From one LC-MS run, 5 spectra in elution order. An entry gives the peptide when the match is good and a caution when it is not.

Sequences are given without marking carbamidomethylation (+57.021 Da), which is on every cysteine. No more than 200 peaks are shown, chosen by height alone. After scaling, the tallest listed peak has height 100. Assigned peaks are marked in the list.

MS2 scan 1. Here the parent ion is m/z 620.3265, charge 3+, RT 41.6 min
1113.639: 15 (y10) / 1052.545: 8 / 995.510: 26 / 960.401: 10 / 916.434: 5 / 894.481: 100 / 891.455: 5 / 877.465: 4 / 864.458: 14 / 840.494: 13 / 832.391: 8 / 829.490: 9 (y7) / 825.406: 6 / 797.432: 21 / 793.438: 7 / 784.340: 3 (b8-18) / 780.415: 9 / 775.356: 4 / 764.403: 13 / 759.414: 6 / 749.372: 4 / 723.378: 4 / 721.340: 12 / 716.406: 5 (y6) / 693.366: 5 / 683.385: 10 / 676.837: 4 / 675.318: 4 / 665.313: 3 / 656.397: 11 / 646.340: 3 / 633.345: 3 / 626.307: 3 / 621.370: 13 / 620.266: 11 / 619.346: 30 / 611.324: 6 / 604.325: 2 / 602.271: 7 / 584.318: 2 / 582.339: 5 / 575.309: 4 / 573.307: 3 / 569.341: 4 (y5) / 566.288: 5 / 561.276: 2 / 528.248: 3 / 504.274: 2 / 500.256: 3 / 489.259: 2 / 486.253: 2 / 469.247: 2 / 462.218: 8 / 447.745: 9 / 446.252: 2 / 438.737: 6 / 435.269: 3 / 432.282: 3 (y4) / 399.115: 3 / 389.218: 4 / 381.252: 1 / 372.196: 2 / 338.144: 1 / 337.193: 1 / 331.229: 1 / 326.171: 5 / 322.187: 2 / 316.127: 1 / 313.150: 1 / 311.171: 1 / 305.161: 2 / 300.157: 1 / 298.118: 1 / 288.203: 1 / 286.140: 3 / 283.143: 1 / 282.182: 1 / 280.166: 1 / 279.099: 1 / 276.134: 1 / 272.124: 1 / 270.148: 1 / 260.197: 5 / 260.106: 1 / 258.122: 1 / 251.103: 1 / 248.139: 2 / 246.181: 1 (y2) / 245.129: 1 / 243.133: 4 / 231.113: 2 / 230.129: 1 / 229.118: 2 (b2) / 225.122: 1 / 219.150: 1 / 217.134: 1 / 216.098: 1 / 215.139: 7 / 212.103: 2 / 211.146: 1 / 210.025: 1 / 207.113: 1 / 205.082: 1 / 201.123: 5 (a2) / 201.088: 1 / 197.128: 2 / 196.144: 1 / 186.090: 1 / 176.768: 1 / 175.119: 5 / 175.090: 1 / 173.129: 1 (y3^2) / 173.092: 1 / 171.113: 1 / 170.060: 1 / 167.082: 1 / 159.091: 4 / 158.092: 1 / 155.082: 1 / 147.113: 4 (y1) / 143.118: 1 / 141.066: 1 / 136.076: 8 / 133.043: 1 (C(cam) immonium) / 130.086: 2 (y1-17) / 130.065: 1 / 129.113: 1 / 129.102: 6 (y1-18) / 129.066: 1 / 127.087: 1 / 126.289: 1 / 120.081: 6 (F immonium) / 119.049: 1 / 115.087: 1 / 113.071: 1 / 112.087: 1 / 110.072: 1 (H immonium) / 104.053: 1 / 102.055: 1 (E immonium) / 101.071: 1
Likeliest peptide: VEDGLCAGNILFHSVVK selected as M+1
Estimated confidence: high
Modifications: only the fixed ones; Cleavages seen: 9 of 16; Protein match: Brix domain-containing protein (PPAR00522_LOCUS14066, A0A7S0V488)

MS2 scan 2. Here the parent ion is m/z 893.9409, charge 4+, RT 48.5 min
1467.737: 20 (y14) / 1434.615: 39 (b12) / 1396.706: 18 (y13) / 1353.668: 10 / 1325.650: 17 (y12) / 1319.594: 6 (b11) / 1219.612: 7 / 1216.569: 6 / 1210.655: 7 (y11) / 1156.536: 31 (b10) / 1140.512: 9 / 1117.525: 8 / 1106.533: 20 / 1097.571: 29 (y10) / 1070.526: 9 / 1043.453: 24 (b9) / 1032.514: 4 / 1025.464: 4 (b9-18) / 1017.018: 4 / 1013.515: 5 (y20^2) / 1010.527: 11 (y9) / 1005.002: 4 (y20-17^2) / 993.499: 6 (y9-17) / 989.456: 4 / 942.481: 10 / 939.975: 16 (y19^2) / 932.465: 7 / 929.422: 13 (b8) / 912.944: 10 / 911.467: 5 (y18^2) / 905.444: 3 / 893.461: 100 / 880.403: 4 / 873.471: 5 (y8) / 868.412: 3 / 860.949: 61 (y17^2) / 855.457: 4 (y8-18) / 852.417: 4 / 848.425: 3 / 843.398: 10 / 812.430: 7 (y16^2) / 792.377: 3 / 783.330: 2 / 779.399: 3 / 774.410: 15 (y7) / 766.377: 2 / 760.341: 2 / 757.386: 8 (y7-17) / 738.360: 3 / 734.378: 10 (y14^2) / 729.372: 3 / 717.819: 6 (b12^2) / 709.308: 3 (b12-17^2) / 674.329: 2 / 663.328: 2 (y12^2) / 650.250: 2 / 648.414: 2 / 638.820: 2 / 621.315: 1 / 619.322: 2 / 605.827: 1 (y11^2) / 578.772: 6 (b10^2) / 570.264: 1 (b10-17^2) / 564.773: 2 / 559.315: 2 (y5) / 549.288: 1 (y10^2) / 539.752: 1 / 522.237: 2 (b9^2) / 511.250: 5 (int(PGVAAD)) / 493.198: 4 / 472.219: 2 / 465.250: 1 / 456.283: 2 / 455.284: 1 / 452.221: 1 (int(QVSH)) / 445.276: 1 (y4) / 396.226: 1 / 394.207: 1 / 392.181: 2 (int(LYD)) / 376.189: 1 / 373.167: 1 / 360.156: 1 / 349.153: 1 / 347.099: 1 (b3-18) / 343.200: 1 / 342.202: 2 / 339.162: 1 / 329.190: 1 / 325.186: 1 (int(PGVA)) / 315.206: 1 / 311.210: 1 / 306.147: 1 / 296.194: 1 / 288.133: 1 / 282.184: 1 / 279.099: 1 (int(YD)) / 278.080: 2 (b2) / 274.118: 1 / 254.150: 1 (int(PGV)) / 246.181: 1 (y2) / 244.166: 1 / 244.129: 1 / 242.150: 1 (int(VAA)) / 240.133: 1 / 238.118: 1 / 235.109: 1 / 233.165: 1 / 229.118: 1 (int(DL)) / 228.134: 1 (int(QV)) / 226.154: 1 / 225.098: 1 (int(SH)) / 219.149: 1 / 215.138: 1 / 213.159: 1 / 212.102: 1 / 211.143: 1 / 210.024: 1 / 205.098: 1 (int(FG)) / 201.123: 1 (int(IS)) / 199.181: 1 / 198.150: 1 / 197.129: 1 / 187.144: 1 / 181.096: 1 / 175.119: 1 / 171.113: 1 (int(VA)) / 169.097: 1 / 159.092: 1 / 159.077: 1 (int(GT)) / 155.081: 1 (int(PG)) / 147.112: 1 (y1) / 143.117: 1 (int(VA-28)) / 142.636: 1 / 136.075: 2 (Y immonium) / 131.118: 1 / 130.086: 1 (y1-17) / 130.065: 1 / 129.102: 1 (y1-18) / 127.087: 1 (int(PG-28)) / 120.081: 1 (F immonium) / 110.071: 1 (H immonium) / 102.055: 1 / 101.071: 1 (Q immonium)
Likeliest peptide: M[Dioxidation]NSQVSHLNLYDLFGTPGVAADISHVNTNAQVK
Estimated confidence: high
Modifications: dioxidation on M1; Precursor error: -0.6 ppm; Cleavages seen: 23 of 32; Protein match: Malate dehydrogenase (PPAR00522_LOCUS17819, A0A6U0Y689)

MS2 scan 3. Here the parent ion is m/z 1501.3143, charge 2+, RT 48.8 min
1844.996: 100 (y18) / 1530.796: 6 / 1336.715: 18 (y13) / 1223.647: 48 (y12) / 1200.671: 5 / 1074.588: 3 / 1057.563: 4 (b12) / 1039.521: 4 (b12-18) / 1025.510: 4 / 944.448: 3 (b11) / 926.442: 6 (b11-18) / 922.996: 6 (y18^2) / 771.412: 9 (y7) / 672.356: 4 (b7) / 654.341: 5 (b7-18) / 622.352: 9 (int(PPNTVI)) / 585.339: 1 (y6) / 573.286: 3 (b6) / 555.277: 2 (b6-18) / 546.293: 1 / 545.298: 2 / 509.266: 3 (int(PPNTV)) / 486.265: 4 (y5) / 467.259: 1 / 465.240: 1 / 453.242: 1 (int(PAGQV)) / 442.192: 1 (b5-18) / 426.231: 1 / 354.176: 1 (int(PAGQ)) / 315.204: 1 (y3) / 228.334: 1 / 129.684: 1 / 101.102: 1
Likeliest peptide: VESGSIVGAGSIVPPNTVIPAGQVWVGNPAK selected as M+1
Estimated confidence: high
Modifications: none; Cleavages seen: 11 of 30; Protein match: Gamma carbonic anhydrase (PPAR00522_LOCUS14646, A0A7S0YK00)

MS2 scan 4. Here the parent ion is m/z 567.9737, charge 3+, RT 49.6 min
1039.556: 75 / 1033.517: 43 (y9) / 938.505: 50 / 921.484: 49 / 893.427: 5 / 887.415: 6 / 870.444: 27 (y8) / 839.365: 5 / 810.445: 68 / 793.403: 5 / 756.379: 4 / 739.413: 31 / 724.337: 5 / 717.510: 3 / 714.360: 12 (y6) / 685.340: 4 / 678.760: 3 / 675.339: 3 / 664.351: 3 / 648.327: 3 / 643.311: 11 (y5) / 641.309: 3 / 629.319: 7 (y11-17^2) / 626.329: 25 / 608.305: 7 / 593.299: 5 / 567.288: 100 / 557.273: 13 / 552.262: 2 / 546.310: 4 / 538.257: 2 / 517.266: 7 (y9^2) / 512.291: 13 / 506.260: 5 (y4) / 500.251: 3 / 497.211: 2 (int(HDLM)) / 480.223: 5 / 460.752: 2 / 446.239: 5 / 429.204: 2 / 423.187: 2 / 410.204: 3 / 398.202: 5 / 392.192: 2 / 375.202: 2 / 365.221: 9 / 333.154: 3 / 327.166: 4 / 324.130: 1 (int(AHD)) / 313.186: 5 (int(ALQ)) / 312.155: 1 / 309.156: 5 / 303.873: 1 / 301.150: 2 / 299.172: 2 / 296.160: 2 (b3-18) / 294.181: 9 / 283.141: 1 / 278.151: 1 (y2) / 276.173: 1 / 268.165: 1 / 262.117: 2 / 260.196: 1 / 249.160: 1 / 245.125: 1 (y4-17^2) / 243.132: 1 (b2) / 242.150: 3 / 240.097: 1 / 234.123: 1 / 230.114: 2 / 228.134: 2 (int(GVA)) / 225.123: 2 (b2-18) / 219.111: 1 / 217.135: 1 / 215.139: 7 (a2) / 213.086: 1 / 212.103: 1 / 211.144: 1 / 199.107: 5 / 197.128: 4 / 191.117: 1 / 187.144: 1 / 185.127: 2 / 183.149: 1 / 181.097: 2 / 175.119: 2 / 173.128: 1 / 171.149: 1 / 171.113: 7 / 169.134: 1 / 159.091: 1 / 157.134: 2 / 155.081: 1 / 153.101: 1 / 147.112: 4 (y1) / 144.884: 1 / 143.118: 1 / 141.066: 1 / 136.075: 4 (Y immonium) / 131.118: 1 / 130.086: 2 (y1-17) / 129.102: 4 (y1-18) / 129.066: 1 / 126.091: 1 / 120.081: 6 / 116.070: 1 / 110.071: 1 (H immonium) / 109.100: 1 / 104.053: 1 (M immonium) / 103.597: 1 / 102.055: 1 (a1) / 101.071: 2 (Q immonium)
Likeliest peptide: ELALQIYGVAHDLMK selected as M+1
Estimated confidence: very high
Modifications: none; Cleavages seen: 8 of 14; Protein match: ATP-dependent RNA helicase (PPAR00522_LOCUS13054, A0A7S0V161)

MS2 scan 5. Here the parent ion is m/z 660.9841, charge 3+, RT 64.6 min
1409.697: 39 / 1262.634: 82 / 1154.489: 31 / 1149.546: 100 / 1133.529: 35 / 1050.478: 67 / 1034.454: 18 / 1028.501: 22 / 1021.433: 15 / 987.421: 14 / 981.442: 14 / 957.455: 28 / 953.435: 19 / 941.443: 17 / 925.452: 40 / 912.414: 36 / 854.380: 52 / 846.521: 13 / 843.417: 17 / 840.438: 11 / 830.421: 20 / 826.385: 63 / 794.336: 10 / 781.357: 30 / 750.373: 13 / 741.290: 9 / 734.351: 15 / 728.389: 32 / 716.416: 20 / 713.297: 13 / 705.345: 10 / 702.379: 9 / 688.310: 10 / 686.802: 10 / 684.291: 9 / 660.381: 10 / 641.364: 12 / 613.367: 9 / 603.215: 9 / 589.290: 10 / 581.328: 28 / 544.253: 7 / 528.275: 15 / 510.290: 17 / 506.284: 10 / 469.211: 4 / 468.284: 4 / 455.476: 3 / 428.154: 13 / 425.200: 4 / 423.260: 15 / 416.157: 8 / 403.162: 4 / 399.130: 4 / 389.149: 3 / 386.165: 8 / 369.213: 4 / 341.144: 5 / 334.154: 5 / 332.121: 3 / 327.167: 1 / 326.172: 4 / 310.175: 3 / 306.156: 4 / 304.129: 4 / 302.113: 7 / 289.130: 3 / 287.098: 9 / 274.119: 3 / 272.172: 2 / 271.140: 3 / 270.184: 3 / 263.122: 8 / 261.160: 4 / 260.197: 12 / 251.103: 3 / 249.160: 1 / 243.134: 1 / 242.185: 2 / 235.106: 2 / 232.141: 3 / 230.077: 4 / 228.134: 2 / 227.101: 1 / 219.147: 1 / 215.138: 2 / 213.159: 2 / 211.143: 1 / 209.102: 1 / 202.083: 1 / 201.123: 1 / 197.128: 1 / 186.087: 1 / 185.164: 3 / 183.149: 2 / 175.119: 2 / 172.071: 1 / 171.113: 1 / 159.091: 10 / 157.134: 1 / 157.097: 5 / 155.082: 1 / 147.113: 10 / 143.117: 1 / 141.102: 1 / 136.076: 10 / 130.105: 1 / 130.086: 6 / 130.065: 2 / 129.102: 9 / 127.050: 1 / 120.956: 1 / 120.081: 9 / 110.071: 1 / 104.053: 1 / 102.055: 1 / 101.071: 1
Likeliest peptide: none found

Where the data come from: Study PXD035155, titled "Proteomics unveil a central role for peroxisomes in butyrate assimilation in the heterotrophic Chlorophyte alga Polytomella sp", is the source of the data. The analysed material came from Polytomella sp. SAG 198.80. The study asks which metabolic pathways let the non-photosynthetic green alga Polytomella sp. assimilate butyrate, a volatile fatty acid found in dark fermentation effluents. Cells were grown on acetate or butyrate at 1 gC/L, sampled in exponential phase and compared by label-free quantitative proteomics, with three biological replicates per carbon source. The sample: strain: SAG 198.80; material: cells; medium: HBP medium with butyrate (1 gC/L); time: exponential growth phase. For digestion, trypsin was used. MS used: Q Exactive HF.